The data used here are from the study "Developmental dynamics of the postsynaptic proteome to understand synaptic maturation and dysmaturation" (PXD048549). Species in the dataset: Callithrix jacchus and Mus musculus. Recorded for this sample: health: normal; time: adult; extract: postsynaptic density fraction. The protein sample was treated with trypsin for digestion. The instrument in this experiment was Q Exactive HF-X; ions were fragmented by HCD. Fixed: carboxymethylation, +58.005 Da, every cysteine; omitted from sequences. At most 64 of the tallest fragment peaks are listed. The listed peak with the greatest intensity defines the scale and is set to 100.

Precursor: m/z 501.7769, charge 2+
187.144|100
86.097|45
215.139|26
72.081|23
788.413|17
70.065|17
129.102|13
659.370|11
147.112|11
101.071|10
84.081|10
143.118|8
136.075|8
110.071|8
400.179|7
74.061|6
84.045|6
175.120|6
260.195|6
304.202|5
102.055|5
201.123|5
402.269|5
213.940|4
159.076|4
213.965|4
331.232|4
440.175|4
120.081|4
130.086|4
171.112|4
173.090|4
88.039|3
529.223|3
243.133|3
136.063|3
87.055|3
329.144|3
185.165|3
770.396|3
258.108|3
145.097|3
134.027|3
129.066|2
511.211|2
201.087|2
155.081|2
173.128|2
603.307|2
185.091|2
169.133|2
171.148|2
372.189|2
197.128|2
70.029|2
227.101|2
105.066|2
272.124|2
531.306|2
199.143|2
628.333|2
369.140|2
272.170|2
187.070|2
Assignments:
* 74.061 = a1
* 84.045 = Imm-E-H2O
* 84.081 = Imm-K-NH3
* 86.097 = Imm-L/I
* 101.071 = internal GA-CO
* 102.055 = Imm-E
* 129.066 = internal GA
* 129.102 = y1-H2O
* 130.086 = y1-NH3
* 147.112 = y1
* 159.076 = internal EG-CO
* 173.090 = internal AE-CO
* 187.070 = internal EG
* 187.144 = a2
* 197.128 = b2-H2O
* 201.087 = internal AE
* 215.139 = b2
* 243.133 = internal LE
* 258.108 = internal EGA
* 260.195 = y2
* 272.124 = internal AEA
* 329.144 = internal GAEA
* 331.232 = y3
* 402.269 = y4
* 531.306 = y5
* 659.370 = y7
* 770.396 = y8-H2O
* 788.413 = y8
Peptide call: TLEGAEAAIK
Assignment confidence: 0.99
Not ruled out: none
Mods: none
Chemical formula: C43H75N11O16
Monoisotopic mass: 1001.5393 Da
Share of listed intensity explained: 66%
Cleavages seen: 7 of 9
Specificity: one end was not made by the enzyme
Order not fixed by the main ion series: T1-L2, G4-A5